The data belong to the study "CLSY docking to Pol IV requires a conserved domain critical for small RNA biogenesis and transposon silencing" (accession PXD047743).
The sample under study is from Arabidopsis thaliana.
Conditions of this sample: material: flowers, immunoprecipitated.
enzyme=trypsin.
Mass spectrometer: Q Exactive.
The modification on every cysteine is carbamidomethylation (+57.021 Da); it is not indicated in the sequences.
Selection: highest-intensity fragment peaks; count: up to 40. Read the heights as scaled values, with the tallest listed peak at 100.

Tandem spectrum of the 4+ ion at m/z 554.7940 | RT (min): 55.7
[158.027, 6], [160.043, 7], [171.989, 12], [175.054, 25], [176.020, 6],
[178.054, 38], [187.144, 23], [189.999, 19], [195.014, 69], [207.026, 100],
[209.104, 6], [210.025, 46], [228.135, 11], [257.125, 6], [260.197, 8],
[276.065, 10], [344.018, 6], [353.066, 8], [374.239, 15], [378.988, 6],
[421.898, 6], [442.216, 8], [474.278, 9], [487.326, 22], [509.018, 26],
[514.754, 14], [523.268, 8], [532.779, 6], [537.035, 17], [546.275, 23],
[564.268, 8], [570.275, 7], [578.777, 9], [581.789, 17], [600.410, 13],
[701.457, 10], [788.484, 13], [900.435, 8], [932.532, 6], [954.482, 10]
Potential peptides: {"KKQEEEQQQQGSSTLINLK": "almost certain, 99%"}
Modified residues: none
Calculated monoisotopic mass: 2215.1444 Da
Matched intensity: 20%
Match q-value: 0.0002
Measured neutral mass: 2215.147 Da
Order not shown by the fragments: K1-Q7, G11-S12, L18-K19
Peak assignments: 260.20 = y2; 374.24 = y3; 442.22 = b7-NH3++; 487.33 = y4; 514.75 = b8++; 570.28 = b9-NH3++; 578.78 = b9++; 600.41 = y5; 701.46 = y6; 788.48 = y7; 900.44 = b7; 932.53 = y9